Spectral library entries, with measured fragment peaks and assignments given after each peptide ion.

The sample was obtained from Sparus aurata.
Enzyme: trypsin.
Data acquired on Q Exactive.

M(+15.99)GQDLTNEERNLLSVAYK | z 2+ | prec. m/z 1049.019
144.333 [119]
147.112 [497] [y1]
169.133 [126]
173.128 [88]
183.076 [80]
187.106 [136]
196.457 [140]
201.123 [118]
204.086 [149]
204.133 [118]
215.138 [83]
227.102 [112]
244.092 [94]
251.101 [442]
260.195 [79]
279.096 [163]
282.893 [132]
310.175 [500] [y2]
326.169 [88]
331.195 [82]
332.192 [83]
381.211 [398] [y3]
442.035 [158]
480.280 [142] [y4]
495.254 [154]
561.234 [83] [b5]
567.308 [275] [y5]
640.329 [288]
680.392 [88] [y6]
695.320 [102]
701.312 [112]
709.821 [137]
752.366 [82]
765.860 [82] [b13++]
785.812 [108]
785.881 [126]
800.372 [229] [b14-H2O++]
809.384 [95] [b14++]
810.052 [91]
814.368 [183]
825.440 [178] [y14++]
942.942 [84]
955.051 [79]
976.494 [94]
1004.559 [92]
1008.504 [120]
1016.501 [122]
1017.014 [1000] [parent-CH4SO++]
1018.503 [126]
1020.490 [212]
1034.004 [134]
1034.507 [221]
1040.505 [198] [parent-NH3++]
1102.023 [153]
1123.525 [79]
1133.551 [86]
1216.580 [121]
1278.182 [78]
1435.755 [92] [y12]
1480.595 [98]
1536.789 [106] [y13]
1723.848 [154] [b16-CH4SO]
1763.887 [83]
1768.154 [124]
Conf.: 99%

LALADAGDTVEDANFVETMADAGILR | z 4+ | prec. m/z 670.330
185.127 [235] [b2]
187.070 [75]
187.143 [149]
197.127 [91]
199.179 [71]
201.122 [140]
211.143 [93]
215.138 [123]
219.147 [101]
226.117 [86]
227.174 [65]
229.117 [66]
234.122 [66]
242.148 [107] [internal AGI]
244.091 [75] [internal DAG]
244.164 [78]
247.142 [82]
258.107 [66] [internal ADA]
274.120 [78]
280.163 [91]
288.201 [195] [y2]
298.211 [69] [b3]
300.154 [73] [internal LAD]
357.174 [83] [internal DAGI]
372.152 [105]
373.217 [150]
401.284 [256] [y3]
440.747 [87]
444.253 [171]
454.744 [75]
458.306 [231] [y4]
485.237 [93]
491.783 [64]
516.311 [274]
529.342 [378] [y5]
554.256 [107]
557.337 [224]
627.341 [85] [y6-NH3]
644.368 [1000] [y6]
656.404 [268]
662.345 [76]
667.346 [74]
715.403 [377] [y7]
727.360 [90] [b8]
757.451 [470]
769.487 [105]
809.413 [236]
828.402 [143] [b9]
846.442 [136] [y8]
856.520 [215]
858.498 [629]
908.480 [477]
911.529 [118]
929.536 [485]
947.491 [223] [y9]
982.561 [172]
1000.571 [467]
1007.550 [164]
1058.529 [71] [y10-H2O]
1076.533 [259] [y10]
1078.578 [81]
1081.630 [71]
1099.640 [155]
1175.603 [144] [y11]
Conf.: 99%

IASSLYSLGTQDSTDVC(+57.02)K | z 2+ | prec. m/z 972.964
136.075 [187] [imm Y]
147.112 [159] [y1]
157.133 [110] [a2]
173.128 [91] [internal SL-CO]
185.128 [273] [b2]
201.086 [63]
201.123 [101] [internal SL]
228.097 [86]
244.165 [243] [a3]
245.076 [61]
253.190 [70]
254.149 [82] [b3-H2O]
258.144 [69] [internal SLG]
270.143 [177] [internal SSL-H2O]
277.154 [74] [internal LY]
288.154 [91] [internal SSL]
296.195 [116]
307.142 [328] [y2]
313.186 [72]
323.170 [115]
331.197 [65] [a4]
341.181 [379] [b4-H2O]
345.213 [70]
346.175 [99]
359.191 [207] [b4]
367.234 [115]
406.212 [157] [y3]
409.243 [62]
410.202 [73]
426.270 [68]
433.208 [83]
436.254 [72]
444.279 [154] [a5]
451.217 [78] [internal SSLY]
454.265 [117] [b5-H2O]
472.275 [630] [b5]
494.261 [68]
504.245 [87]
521.237 [172] [y4]
522.250 [78]
523.288 [121]
541.297 [83]
571.344 [78]
622.283 [104] [y5]
686.367 [89]
704.359 [90] [b7-H2O]
709.316 [269] [y6]
824.341 [180] [y7]
935.380 [64] [y8-NH3]
952.399 [98] [y8]
1053.449 [201] [y9]
1057.535 [143]
1092.459 [94] [y10-H2O]
1110.468 [1000] [y10]
1156.609 [73]
1223.551 [332] [y11]
1292.573 [68] [y12-H2O]
1293.577 [68] [y12-H2O isotope]
1310.586 [565] [y12]
1455.635 [66] [y13-H2O]
1456.637 [98] [y13-H2O isotope]
1473.649 [454] [y13]
1587.734 [63]
1702.713 [146]
Conf.: 99%

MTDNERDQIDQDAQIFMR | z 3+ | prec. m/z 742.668
157.132 [121]
159.091 [488]
160.079 [230]
166.060 [156]
169.132 [146]
171.111 [135]
175.118 [332] [y1]
181.108 [210]
185.091 [118]
185.127 [123]
187.070 [136]
192.076 [232]
197.128 [207]
199.106 [122]
199.179 [104]
200.138 [119]
201.122 [204]
205.100 [165] [a2]
209.102 [1000]
215.138 [168]
228.133 [142]
233.093 [108] [b2]
242.148 [111]
243.108 [114]
243.133 [133]
244.091 [131]
251.149 [116]
263.101 [182]
299.060 [183]
322.186 [459]
333.190 [270]
410.168 [186]
453.227 [214] [y3]
566.309 [147] [y4]
688.332 [123]
694.369 [169] [y5]
695.366 [181]
734.385 [112]
747.422 [109]
764.347 [109]
765.401 [316] [y6]
776.357 [188]
824.457 [112]
844.423 [292]
860.505 [121]
877.902 [105]
880.426 [224] [y7]
904.451 [160]
923.527 [195]
940.459 [141]
952.455 [150]
959.451 [307]
961.475 [204]
973.357 [177] [b8-NH3]
990.390 [157] [b8]
997.454 [217] [y16++]
1008.489 [216] [y8]
1047.974 [149] [y17++]
1058.517 [245]
1123.514 [174] [y9]
1129.551 [211]
1193.635 [123]
1257.613 [140]
1258.618 [161]
Conf.: 99%